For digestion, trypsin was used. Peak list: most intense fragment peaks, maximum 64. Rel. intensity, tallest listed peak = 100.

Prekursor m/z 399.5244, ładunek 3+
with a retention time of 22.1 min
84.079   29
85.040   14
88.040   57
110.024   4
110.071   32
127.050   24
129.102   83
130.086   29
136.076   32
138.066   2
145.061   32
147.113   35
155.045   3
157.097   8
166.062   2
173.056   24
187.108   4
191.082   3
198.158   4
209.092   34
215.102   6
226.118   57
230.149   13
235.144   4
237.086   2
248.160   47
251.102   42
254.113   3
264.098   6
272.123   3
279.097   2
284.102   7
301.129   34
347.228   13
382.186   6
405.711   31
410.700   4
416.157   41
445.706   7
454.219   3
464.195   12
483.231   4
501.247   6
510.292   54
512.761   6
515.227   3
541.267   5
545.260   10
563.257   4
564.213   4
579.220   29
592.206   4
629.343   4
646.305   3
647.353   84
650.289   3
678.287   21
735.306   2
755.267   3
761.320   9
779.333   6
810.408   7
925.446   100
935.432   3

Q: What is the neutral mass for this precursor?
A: Mass (neutral) 1195.551 Da, computed as (m/z − 1.00728) × 3.

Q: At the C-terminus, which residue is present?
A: Lysine, symbol K.

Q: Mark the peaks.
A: 88.04 = a1, 110.07 = imm. H, 129.10 = y1-18, 130.09 = y1-17, 136.08 = imm. Y, 145.06 = a2, 147.11 = y1, 155.05 = b2-18, 157.10 = int(GV), 173.06 = b2, 187.11 = int(VD-28), 215.10 = int(VD), 230.15 = y2-18, 248.16 = y2, 251.10 = int(DY-28), 254.11 = b3-18, 272.12 = b3, 279.10 = int(DY), 301.13 = int(YH), 347.23 = y3, 405.71 = y6(2+), 416.16 = int(DYH), 454.22 = y7-18(2+), 464.20 = int(YHY), 501.25 = int(HYVT), 510.29 = y4, 512.76 = y8(2+), 515.23 = int(VDYH), 541.27 = y9(2+), 563.26 = int(YHYV), 579.22 = int(DYHY), 629.34 = y5-18, 647.35 = y5, 810.41 = y6, 925.45 = y7

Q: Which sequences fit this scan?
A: DGVDYHYVTK [0.99]

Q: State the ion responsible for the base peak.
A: Ion y7 is the peak at m/z 925.446: the last 7 residues (DYHYVTK), charge 1+.

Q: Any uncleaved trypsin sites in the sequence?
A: None present.

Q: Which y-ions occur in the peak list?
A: y1, y2, y3, y4, y5, y6, y7, y8 and y9.